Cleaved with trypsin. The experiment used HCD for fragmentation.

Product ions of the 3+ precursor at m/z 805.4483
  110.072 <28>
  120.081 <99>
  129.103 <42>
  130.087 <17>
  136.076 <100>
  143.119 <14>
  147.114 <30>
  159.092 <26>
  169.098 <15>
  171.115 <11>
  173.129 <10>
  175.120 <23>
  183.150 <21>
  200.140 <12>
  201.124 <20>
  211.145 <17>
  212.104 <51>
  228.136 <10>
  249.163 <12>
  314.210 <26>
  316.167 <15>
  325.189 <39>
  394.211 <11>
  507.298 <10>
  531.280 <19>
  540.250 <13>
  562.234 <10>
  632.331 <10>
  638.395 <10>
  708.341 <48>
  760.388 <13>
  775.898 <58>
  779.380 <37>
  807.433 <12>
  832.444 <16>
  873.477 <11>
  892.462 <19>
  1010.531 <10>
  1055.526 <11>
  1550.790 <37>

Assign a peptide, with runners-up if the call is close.
IPNISILLPVEQSHIQTPTGEK, almost certain, 99%

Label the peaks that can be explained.
110.07 -> immonium H | 129.10 -> y1-18 | 130.09 -> y1-17 | 147.11 -> y1 | 183.15 -> a2 | 211.15 -> b2 | 314.21 -> int(ISI) | 325.19 -> b3 | 507.30 -> b5-18 | 531.28 -> y5 | 632.33 -> y6 | 638.40 -> b6 | 760.39 -> y7 | 775.90 -> y14^2 | 832.44 -> y15^2 | 873.48 -> y8 | 1010.53 -> y9 | 1550.79 -> y14

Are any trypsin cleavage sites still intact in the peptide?
None were missed.

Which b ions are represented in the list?
b2, b3 and b6.

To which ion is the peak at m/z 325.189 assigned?
Ion: b3. m/z: 325.189. Corresponds to the first 3 residues (IPN), charge 1+.